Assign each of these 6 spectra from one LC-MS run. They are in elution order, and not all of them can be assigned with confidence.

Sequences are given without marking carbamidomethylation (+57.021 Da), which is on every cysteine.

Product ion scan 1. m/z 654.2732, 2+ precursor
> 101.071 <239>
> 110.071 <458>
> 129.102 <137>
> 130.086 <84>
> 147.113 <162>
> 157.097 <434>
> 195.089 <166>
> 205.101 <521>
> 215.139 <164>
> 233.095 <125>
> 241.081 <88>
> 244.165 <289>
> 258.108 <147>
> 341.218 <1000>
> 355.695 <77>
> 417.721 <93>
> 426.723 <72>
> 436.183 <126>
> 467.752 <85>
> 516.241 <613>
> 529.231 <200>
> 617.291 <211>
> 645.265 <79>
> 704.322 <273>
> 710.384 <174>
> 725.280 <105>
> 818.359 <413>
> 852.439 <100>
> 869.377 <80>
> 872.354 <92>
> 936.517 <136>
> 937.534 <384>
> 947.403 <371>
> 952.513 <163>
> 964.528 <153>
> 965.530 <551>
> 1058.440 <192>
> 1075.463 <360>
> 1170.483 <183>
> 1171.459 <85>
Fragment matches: 101.071 -> Q immonium, 110.071 -> H immonium, 129.102 -> y1-H2O, 130.086 -> y1-NH3, 147.113 -> y1, 195.089 -> b2, 436.183 -> y3, 645.265 -> prec-H2O++, 725.280 -> b7, 869.377 -> y7, 872.354 -> b8, 1170.483 -> y10
Putative peptide: HGEDSQAFCEK
Certainty: probable, 85%
Other candidates: something unlisted (unlikely, 15%)
Precursor error: +5.4 ppm

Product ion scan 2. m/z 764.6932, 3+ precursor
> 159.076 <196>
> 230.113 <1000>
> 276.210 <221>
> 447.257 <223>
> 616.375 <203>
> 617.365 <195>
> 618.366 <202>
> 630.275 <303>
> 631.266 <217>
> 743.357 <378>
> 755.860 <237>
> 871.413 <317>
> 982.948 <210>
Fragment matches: 159.076 -> b2, 230.113 -> b3, 630.275 -> y5, 743.357 -> y6, 871.413 -> y7
Putative peptide: TGAVSGHSLKQ[Deamidated]CGHQISACHR
Certainty: possible, 55%
Other candidates: TGAVSGHSLKQCGHQISACHR with an M+1 precursor (unlikely, 15%); TGAVSGHSLKQCGHQ[Deamidated]ISACHR (unlikely, 15%)
Either deamidation, or the instrument picked a heavier isotope.

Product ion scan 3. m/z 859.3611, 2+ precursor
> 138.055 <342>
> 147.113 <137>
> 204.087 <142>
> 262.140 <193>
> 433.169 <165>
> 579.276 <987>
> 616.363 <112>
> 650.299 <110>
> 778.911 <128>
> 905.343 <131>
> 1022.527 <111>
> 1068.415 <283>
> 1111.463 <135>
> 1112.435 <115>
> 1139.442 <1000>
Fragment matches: 147.113 -> y1, 262.140 -> y2, 433.169 -> internal PGYD, 579.276 -> y5, 905.343 -> b8, 1068.415 -> b9, 1111.463 -> y10-NH3, 1139.442 -> b10
Putative peptide: GSCERDAQ[Deamidated]YAPGYDK
Certainty: likely, 80%
Other candidates: something unlisted (unlikely, 20%)

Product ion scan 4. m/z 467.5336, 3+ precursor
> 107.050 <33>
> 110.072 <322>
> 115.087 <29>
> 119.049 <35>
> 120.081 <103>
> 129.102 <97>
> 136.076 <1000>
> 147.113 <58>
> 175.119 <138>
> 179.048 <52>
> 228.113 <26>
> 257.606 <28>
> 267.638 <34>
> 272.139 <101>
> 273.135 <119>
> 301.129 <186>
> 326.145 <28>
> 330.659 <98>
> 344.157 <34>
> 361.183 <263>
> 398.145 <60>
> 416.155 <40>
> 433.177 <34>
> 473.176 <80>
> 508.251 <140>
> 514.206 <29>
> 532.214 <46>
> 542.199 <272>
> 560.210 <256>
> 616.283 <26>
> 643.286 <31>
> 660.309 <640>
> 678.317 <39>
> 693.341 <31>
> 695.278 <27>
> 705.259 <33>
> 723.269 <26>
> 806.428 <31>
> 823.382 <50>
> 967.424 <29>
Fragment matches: 110.072 -> H immonium, 120.081 -> F immonium, 136.076 -> Y immonium, 175.119 -> y1, 273.135 -> a2, 301.129 -> b2, 330.659 -> y6-H2O++, 344.157 -> y3-NH3, 361.183 -> y3, 398.145 -> b3-H2O, 416.155 -> b3, 473.176 -> b4, 508.251 -> y4, 532.214 -> a5, 542.199 -> b5-H2O, 560.210 -> b5, 660.309 -> y6-H2O, 678.317 -> y6, 695.278 -> a6, 705.259 -> b6-H2O, 723.269 -> b6, 967.424 -> y9-H2O
Putative peptide: HYDGSYS[Dehydrated]TFGER
Certainty: possible, 50%
Other candidates: HYDGSYST[Dehydrated]FGER (unlikely, 35%)
Same sequence; the site is what is uncertain.

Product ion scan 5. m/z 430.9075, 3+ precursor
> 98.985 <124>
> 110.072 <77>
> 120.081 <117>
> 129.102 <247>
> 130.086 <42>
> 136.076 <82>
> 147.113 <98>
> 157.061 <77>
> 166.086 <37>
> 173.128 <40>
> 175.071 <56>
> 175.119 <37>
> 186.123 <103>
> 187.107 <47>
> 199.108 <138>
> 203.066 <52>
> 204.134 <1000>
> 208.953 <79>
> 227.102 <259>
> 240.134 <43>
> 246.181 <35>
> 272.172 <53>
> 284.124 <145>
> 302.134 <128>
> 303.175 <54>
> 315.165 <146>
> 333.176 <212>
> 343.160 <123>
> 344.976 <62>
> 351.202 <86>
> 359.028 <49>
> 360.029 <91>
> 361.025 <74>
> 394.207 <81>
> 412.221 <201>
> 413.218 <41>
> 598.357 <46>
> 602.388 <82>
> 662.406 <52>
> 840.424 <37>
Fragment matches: 129.102 -> y1-H2O, 130.086 -> y1-NH3, 147.113 -> y1, 173.128 -> y3++, 246.181 -> y2, 412.221 -> b4-H2O, 602.388 -> y6
Putative peptide: VKDSCVGSLVVK
Certainty: probable, 85%
Other candidates: something unlisted (unlikely, 15%)
Precursor error: -0.5 ppm

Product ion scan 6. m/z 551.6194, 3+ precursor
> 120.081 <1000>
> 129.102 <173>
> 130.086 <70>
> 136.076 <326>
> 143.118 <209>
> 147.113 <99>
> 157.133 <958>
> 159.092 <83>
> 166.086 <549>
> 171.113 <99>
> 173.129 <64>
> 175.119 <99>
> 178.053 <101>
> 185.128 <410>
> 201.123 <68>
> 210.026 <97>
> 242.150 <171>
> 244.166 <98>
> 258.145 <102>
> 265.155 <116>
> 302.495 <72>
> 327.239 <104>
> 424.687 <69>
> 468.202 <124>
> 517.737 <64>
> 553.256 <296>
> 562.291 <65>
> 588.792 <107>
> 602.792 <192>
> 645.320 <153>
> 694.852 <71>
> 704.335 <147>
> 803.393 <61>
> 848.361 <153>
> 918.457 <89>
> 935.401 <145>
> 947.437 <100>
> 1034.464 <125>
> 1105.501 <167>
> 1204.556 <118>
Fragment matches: 120.081 -> F immonium, 143.118 -> internal LG-CO, 157.133 -> a2, 166.086 -> y1, 171.113 -> internal LG, 173.129 -> internal IS-CO, 185.128 -> b2, 201.123 -> internal IS, 242.150 -> b3, 258.145 -> internal GIS, 265.155 -> y2, 645.320 -> b12++, 694.852 -> b13++
Putative peptide: ALGISPFHEHAEVVF
Certainty: likely, 80%
Other candidates: something unlisted (unlikely, 20%)

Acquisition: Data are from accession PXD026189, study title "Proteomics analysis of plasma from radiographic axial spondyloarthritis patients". Sample origin: Homo sapiens. Experimental condition: material: depleted plasma; treatment: adalimumab; clinical group: axial spondyloarthritis, non-responder. Proteins were cut into peptides with trypsin. The mass spectrometer used for acquisition was Q Exactive HF.